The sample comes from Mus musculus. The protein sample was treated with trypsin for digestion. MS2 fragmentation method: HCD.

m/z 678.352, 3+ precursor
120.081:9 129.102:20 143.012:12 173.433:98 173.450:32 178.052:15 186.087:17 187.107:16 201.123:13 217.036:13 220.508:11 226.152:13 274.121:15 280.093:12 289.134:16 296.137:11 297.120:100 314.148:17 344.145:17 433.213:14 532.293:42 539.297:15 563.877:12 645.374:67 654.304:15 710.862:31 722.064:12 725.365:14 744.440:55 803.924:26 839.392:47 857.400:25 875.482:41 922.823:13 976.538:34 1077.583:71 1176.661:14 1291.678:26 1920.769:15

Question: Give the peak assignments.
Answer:
ion	m/z
y1-H2O	129.102
b2	186.087
int SV	187.107
int LS	201.123
int LC(cam)	274.121
int C(cam)K	289.134
b3-H2O	296.137
b3-NH3	297.120
b3	314.148
int VED	344.145
int VTTM	433.213
y4	532.293
y9^2+	539.297
y5	645.374
y12^2+	710.862
y6	744.440
y14^2+	803.924
b8-H2O	839.392
b8	857.400
y7	875.482
y8	976.538
y9	1077.583
y10	1176.661
y11	1291.678

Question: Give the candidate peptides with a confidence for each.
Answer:
- QGQLSVEDVTTMVLC(cam)KPK	confident

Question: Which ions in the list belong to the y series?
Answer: y4, y5, y6, y7, y8, y9, y10, y11, y12 and y14.